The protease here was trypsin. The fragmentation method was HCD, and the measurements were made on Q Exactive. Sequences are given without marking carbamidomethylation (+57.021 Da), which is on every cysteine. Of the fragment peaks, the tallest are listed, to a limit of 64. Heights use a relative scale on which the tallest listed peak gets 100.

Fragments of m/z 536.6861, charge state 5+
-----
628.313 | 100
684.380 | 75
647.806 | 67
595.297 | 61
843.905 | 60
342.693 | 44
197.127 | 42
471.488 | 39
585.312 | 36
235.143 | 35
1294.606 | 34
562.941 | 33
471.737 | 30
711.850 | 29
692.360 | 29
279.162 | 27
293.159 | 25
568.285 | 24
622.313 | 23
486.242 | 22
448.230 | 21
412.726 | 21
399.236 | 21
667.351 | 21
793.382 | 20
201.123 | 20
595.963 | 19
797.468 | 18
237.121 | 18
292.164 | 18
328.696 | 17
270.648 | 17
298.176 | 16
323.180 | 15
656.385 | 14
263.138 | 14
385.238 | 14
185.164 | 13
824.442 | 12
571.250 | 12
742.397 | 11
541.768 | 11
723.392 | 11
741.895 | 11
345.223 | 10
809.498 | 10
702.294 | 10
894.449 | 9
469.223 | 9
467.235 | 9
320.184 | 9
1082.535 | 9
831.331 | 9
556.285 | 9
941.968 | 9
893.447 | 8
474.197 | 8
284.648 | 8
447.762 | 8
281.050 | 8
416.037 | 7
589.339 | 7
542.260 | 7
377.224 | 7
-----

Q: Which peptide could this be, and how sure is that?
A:
#1 KGHYVVIPVTYKPDEETKFCLR (confidence 99%)

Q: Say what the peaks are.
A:
y3	448.23
y4	595.30
y5	723.39
y6	824.44
y6(2+)	412.73
y8	1082.54
y8(2+)	541.77
y10	1294.61
y10(2+)	647.81
y11(2+)	711.85
y12(2+)	793.38
y13(2+)	843.91
y13(3+)	562.94
y14(2+)	893.45
y14(3+)	595.96
y15(2+)	941.97
y15(3+)	628.31
b3	323.18
b4	486.24
b5	585.31
b5(2+)	293.16
b6	684.38
b6(2+)	342.69
b7	797.47
b7(2+)	399.24
b8(2+)	447.76
b4-NH3	469.22
b5-NH3	568.29
b5-NH3(2+)	284.65
b6-NH3	667.35
a6	656.39
internal PV	197.13
internal VT	201.12
internal YV-CO	235.14
internal YV	263.14
internal YK	292.16
internal PVT	298.18

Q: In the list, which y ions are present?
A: y3, y4, y5, y6, y8, y10, y11, y12, y13, y14 and y15.

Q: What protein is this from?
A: Calpain catalytic domain-containing protein (TRIADDRAFT_21543, B3RNL8, Trichoplax adhaerens), residues 452 to 473.

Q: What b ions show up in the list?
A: b3, b4, b5, b6, b7 and b8.

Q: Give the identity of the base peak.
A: The ion y15(3+) accounts for m/z 628.313: the last 15 residues (PVTYKPDEETKFCLR), charge 3+.